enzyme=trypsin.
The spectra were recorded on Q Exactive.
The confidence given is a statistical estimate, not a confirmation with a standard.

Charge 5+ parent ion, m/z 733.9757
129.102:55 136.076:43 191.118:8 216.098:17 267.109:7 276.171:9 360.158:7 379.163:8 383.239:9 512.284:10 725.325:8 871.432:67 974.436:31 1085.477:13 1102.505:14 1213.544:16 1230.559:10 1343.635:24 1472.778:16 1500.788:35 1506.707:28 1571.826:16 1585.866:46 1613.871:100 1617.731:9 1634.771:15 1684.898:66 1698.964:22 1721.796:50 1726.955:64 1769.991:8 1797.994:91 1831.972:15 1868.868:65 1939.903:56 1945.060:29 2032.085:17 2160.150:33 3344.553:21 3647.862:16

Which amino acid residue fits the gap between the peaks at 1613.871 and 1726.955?
The residue matching the gap of 113.084 is leucine or isoleucine (L/I), residue mass 113.084.

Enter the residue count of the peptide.
31 residues long.

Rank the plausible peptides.
FKDLGEEHFKGLVLIAFSQYLQQCPFDEHVK [99%]

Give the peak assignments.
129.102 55 y1-H2O
136.076 43 immonium Y
191.118 8 unknown
216.098 17 int SQ
267.109 7 int EH
276.171 9 b2
360.158 7 int PFD
379.163 8 int SQY
383.239 9 y3
512.284 10 y4
725.325 8 int PFDEHV
871.432 67 y7
974.436 31 y8
1085.477 13 y9-NH3
1102.505 14 y9
1213.544 16 unknown
1230.559 10 y10
1343.635 24 y11
1472.778 16 unknown
1500.788 35 b13
1506.707 28 y12
1571.826 16 unknown
1585.866 46 a14
1613.871 100 b14
1617.731 9 y13-NH3
1634.771 15 y13
1684.898 66 unknown
1698.964 22 a15
1721.796 50 y14
1726.955 64 b15
1769.991 8 a16
1797.994 91 b16
1831.972 15 unknown
1868.868 65 y15
1939.903 56 y16
1945.060 29 b17
2032.085 17 b18
2160.150 33 b19
3344.553 21 unknown
3647.862 16 unknown

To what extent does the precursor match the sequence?
The computed m/z is 733.9750; the error is therefore +0.9 ppm.

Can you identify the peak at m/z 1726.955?
Peak at m/z 1726.955, assigned b15: the first 15 residues (FKDLGEEHFKGLVLI), charge 1+.

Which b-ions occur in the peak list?
b2, b13, b14, b15, b16, b17, b18 and b19.